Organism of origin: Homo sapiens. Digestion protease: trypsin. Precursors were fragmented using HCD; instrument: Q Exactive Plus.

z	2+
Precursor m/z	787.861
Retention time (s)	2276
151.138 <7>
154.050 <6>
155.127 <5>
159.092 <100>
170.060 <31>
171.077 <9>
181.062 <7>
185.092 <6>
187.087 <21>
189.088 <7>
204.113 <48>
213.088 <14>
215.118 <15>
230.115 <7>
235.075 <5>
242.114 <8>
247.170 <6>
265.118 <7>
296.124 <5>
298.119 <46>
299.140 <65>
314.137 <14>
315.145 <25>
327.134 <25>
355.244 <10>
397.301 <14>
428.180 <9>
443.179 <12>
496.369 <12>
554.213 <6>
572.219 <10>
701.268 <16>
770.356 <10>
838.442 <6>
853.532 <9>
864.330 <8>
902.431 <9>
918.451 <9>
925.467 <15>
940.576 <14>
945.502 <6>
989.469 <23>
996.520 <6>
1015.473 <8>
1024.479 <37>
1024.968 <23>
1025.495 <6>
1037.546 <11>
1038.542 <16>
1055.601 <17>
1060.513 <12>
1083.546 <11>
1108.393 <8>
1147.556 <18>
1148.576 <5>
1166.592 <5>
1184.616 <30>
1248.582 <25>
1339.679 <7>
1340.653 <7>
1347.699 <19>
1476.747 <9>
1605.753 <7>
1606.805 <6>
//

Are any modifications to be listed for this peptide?
Yes, report oxidation on M10 and a heavy SILAC label on K14.

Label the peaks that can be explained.
155.127: y1; 355.244: y3; 902.431: y8; 989.469: y9; 1060.513: y10; 1147.556: y11; 1248.582: y12; 327.134: b2; 428.180: b3; 838.442: y8-64; 925.467: y9-64; 1083.546: y11-64; 299.140: a2

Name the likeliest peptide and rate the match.
YYTSASGDEM[+15.9949]VSLK[+8.0142]
Confidence: 99%

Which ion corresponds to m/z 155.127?
m/z 155.127 is y1: the last residue (K), charge 1+.

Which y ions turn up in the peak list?
y1, y3, y8, y9, y10, y11 and y12.